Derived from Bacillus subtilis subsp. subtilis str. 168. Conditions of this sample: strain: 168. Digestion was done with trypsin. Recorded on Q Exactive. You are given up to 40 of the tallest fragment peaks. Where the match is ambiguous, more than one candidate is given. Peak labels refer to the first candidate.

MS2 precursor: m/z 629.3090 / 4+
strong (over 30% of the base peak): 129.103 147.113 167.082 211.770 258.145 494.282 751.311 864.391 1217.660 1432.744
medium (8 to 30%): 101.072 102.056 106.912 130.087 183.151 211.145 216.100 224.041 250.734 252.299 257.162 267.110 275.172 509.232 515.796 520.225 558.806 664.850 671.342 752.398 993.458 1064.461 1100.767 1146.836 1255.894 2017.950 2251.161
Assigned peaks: y1 +K = 147.11, y2 +Q = 275.17, y9++ = 494.28, y10++ +E = 558.81, y11 +T = 1217.66, y13 +SQ = 1432.74, y14++ +A = 752.40, y18+++ = 671.34, y1-H2O = 129.10, y1-NH3 = 130.09, y2-H2O = 257.16, y2-NH3 = 258.15, y12-NH3++ = 664.85, b6-H2O = 751.31, b7-H2O = 864.39, a1 = 102.06, internal-SQ = 216.10, internal-EH = 267.11, imm. Q = 101.07
Match: EMLEHELEASQTEGTRAEVVQK (high, 90%)
Mods: none
Precursor mass error: +0.0 ppm
Bonds covered: 8 of 21
Source protein: Probable 6-phospho-beta-glucosidase (licH, P46320)
Location: 265-286
Precursor neutral mass: 2513.207 Da